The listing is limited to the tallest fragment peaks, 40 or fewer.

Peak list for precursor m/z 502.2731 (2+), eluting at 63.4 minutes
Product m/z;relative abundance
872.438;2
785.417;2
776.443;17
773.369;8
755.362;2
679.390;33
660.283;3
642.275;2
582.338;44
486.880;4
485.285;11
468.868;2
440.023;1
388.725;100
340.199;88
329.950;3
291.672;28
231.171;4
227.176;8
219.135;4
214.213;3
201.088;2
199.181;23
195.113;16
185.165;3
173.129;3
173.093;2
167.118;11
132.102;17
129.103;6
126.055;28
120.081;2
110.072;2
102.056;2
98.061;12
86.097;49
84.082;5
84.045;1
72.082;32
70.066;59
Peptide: KEGEDTLVL
Reliability: fairly confident
Modifications: none
Molecular formula: C43H74N10O17
Calculated monoisotopic mass: 1002.5233 Da
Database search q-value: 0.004
From protein: tRNA (32-2'-O)-methyltransferase regulator THADA (THADA, Q6YHU6)
Location: 1924-1932
Observed mass: 1002.532 Da
Stretches of unproven order: K1-T6
Peak labels: 72.082 is imm. V; 84.045 is imm. E-H2O; 84.082 is imm. K-NH3; 86.097 is imm. L/I; 102.056 is imm. E; 132.102 is y1; 231.171 is y2; 642.275 is b6-H2O; 660.283 is b6; 755.362 is b7-H2O; 773.369 is b7; 872.438 is b8

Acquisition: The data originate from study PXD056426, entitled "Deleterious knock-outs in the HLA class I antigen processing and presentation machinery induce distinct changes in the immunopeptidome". Sample organism: Homo sapiens. Recorded for this sample: strain: HAP1; material: cultured cells; extract: HLA class I immunopeptides (W6/32 immunoprecipitation). No enzymatic digestion preceded the measurement of these peptides. Spectra were acquired by HCD fragmentation; the instrument was Q Exactive HF.